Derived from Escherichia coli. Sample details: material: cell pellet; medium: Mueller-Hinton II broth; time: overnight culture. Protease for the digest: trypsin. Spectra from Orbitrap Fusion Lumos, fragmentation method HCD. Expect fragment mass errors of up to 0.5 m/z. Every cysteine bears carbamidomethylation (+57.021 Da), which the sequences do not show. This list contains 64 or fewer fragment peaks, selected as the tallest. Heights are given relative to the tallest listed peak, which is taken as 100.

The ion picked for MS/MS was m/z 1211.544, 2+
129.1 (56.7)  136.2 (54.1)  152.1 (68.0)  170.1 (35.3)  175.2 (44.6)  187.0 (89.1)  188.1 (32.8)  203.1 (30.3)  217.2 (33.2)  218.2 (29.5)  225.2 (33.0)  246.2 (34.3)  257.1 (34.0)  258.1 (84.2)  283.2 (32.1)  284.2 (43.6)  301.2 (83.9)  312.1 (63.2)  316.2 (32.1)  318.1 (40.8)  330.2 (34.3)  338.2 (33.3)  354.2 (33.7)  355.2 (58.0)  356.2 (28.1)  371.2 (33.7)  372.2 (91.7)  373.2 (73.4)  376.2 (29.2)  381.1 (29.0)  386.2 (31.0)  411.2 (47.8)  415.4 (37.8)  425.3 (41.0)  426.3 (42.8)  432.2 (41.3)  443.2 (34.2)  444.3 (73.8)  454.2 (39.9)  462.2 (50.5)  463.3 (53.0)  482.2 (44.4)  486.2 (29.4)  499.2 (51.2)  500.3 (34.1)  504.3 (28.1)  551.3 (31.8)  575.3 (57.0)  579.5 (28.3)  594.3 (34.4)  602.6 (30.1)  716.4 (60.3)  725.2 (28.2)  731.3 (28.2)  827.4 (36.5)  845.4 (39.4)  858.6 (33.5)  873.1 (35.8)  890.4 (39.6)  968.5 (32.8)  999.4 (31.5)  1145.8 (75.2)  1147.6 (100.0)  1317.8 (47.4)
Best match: GEADAMICGTVGDYHEHFSVVK
Match probability: 0.99
Alternatives: nothing close
PTMs: only the fixed ones
Source protein: NADP-dependent malic enzyme (maeB, P76558)
Observed mass: 2421.073 Da
Order not shown by the fragments: G1-E2, D4-A5, I7-V11, G12-D13, Y14-H15, S19-V20, V21-K22
Peak annotations: y1-H2O = 129.1, Imm-Y = 136.2, b2 = 187.0, y2 = 246.2, b3 = 258.1, b4-H2O = 355.2, b5-H2O = 426.3, y4 = 432.2, b5 = 444.3, b6 = 575.3, y5 = 579.5, y6 = 716.4, y7 = 845.4, y9 = 1145.8, y11 = 1317.8